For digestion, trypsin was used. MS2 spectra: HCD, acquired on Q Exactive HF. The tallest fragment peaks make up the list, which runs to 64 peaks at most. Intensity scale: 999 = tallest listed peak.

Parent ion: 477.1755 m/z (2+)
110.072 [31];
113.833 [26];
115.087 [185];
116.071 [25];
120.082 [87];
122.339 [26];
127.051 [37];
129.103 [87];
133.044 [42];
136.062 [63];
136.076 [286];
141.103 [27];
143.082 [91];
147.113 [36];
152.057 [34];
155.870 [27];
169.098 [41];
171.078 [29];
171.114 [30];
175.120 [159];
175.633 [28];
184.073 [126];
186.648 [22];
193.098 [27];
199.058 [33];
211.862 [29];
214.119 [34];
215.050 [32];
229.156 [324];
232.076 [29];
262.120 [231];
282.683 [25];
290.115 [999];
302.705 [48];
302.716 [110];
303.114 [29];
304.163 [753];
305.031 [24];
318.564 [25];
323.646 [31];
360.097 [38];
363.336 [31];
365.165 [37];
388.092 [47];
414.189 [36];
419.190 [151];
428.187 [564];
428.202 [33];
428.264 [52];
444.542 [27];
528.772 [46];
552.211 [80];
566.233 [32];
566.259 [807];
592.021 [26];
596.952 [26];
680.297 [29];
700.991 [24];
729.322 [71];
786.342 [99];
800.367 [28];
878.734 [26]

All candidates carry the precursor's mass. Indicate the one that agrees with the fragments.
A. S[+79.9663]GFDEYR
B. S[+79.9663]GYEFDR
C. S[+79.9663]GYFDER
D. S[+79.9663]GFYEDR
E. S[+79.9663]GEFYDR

The answer is C, S[+79.9663]GYFDER.

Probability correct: 99%
Explained peaks: {"120.082": "immonium F", "127.051": "b_2-H3PO4", "136.076": "immonium Y", "175.120": "y_1", "290.115": "b_3-H3PO4", "304.163": "y_2", "360.097": "a_3", "365.165": "y_5++", "388.092": "b_3", "419.190": "y_3", "428.187": "prec-H3PO4++", "552.211": "b_5-H3PO4", "566.259": "y_4", "729.322": "y_5", "786.342": "y_6"}